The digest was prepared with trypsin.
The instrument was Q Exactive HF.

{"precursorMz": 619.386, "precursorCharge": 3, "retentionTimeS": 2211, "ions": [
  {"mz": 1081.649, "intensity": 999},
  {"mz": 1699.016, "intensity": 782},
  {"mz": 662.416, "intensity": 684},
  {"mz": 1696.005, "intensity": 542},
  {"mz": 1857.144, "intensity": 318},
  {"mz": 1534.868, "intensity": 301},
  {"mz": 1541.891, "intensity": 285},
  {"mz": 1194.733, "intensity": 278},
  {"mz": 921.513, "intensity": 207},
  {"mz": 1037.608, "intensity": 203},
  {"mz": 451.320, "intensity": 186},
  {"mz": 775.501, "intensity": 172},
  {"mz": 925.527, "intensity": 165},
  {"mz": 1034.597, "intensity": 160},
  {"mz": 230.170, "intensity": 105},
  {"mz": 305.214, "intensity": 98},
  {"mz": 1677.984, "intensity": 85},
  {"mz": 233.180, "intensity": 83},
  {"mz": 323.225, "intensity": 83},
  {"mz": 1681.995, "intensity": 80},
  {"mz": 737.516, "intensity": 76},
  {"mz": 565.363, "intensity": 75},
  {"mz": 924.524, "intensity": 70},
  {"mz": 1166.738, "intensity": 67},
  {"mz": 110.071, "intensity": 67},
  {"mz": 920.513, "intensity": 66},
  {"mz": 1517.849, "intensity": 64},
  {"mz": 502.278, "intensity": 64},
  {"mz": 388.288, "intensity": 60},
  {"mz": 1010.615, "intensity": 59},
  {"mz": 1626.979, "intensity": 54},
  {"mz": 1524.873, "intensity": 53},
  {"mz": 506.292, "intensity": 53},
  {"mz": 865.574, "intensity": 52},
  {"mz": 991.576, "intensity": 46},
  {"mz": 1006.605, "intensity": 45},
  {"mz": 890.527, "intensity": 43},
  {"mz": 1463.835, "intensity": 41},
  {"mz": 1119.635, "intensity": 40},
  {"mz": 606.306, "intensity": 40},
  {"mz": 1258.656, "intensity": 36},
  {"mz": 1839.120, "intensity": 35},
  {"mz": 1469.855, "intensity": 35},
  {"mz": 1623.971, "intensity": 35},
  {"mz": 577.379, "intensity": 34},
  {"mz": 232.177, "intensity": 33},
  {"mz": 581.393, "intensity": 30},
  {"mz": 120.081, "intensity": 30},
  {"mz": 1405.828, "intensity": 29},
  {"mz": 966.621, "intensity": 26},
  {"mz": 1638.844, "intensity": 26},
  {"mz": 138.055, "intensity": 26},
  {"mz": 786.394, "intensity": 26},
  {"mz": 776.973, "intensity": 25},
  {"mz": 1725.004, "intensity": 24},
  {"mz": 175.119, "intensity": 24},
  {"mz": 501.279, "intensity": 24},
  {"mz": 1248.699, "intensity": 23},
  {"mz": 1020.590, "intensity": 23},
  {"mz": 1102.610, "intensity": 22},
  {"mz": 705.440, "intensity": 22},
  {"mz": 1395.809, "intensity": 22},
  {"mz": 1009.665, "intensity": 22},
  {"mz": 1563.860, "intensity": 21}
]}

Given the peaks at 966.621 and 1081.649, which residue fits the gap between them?
A residue mass of 115.027, that of aspartate (D), matches the observed gap of 115.028.

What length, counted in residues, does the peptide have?
It contains 8 residues.

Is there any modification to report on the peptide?
Yes, this peptide carries a TMTpro tag on the N-terminus, a TMTpro tag on K1 and a TMTpro tag on K8.

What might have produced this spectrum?
(+304.21)-K(+304.21)QTDIPNK(+304.21)
How sure: 99%

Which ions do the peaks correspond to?
451.320 = y1, 565.363 = y2, 662.416 = y3, 775.501 = y4, 890.527 = y5, 991.576 = y6, 1119.635 = y7, 737.516 = b1, 865.574 = b2, 966.621 = b3, 1081.649 = b4, 1194.733 = b5, 1405.828 = b7, 1102.610 = y7-NH3, 1166.738 = a5, 305.214 = whole tag

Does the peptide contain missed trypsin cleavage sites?
1, namely after K1.

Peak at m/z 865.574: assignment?
mz=865.574; ion=b2; description=the first 2 residues (KQ), charge 1+